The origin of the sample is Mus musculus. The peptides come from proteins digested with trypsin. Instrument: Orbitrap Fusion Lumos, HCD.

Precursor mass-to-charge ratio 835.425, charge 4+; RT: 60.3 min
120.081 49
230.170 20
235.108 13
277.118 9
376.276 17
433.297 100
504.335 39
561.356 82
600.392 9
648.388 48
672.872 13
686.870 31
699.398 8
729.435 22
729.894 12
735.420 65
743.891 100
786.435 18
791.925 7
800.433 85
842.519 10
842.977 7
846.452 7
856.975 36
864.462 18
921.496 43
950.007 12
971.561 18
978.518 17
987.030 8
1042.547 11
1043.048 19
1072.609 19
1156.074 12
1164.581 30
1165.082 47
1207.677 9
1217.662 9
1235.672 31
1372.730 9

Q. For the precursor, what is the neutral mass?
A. Take the m/z, subtract 1.00728, multiply what remains by 4, and you get 3337.671 Da.

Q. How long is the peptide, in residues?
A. 26 amino acid residues.

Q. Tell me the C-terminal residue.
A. Lysine (K).

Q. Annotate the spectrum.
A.
| m/z | ion |
|---|---|
| 120.08 | immonium F |
| 230.17 | intact tag |
| 277.12 | internal FE |
| 376.28 | y1 |
| 433.30 | y2 |
| 504.34 | y3 |
| 561.36 | y4 |
| 600.39 | b3 |
| 648.39 | y5 |
| 686.87 | b9^2 |
| 729.44 | b4 |
| 735.42 | y6 |
| 743.89 | b10^2 |
| 791.93 | b11-NH3^2 |
| 800.43 | b11^2 |
| 842.52 | b5 |
| 846.45 | y7-H2O |
| 856.98 | b12^2 |
| 864.46 | y7 |
| 921.50 | b13^2 |
| 950.01 | b14^2 |
| 971.56 | b6 |
| 978.52 | b15^2 |
| 1042.55 | b16^2 |
| 1043.05 | b16^2 M+1 |
| 1072.61 | b7 |
| 1156.07 | b18-NH3^2 |
| 1164.58 | b18^2 |
| 1165.08 | b18^2 M+1 |
| 1207.68 | a8 |
| 1217.66 | b8-H2O |
| 1235.67 | b8 |
| 1372.73 | b9 |

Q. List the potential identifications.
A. LEK(+229.16)EIETYHNLLEGGQEDFESSGAGK(+229.16) (confidence 99%)

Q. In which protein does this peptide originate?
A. Keratin, type I cytoskeletal 9 (KRT9, P35527, Homo sapiens), residues 447 to 472.